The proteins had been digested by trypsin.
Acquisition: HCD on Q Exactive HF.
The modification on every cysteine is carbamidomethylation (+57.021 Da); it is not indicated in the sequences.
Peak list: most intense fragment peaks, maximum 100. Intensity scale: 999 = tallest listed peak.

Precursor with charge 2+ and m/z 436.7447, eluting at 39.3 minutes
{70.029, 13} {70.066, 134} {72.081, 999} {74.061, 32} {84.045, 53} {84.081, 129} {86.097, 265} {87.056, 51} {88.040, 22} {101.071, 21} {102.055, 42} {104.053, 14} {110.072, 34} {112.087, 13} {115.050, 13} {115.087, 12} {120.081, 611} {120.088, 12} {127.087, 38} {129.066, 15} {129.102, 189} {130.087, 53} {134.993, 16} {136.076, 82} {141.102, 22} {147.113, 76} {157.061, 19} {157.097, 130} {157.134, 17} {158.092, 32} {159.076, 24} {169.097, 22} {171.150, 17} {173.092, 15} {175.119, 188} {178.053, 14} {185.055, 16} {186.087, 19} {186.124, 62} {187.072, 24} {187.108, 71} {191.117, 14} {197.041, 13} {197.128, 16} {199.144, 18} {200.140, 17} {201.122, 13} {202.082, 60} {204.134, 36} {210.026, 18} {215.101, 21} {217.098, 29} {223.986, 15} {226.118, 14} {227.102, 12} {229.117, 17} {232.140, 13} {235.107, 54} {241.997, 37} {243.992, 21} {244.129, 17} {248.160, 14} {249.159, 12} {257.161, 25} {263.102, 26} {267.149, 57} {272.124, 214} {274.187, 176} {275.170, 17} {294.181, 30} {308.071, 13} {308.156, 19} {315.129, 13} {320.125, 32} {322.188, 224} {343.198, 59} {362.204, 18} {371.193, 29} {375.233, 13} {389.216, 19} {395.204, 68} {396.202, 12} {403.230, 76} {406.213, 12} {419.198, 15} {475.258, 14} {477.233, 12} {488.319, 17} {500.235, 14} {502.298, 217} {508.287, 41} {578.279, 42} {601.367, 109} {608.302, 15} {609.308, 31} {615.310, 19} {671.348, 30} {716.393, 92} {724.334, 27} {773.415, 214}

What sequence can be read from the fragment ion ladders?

Neutral precursor mass: 871.475 Da, from m/z 436.7447 at charge 2+.

For the y series, read from the C-terminus and start from water plus a proton (19.018):
y1 175.119: +156.101 = R
y2 274.187: +99.068 = V
y3 403.230: +129.043 = E
y4 502.298: +99.068 = V
y5 601.367: +99.069 = V
y6 716.393: +115.026 = D
y7 773.415: +57.022 = G
Going from the last y ion to the whole peptide (MH+): 99.07 = V

b series from the N-terminal end, starting value H+ (1.007):
b ion 157.097: +156.090 = maybe R, or G + V; order not shown
b ion 272.124: +115.027 = D
b ion 371.193: +99.069 = V

We match the spectrum to VGDVVEVR, calculated mass 871.476 Da.

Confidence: 99%
Annotated peaks:
72.081 immonium V
84.045 immonium E-H2O
88.040 immonium D
102.055 immonium E
112.087 immonium R-NH3
129.102 a2
157.097 b2
158.092 y1-NH3
171.150 VV-CO internal
175.119 y1
187.108 DV-CO internal
199.144 VV internal
201.122 VE-CO internal
215.101 DV internal
229.117 VE internal
244.129 a3
257.161 y2-NH3
272.124 b3
274.187 y2
343.198 a4
371.193 b4
403.230 y3
502.298 y4
601.367 y5
716.393 y6
773.415 y7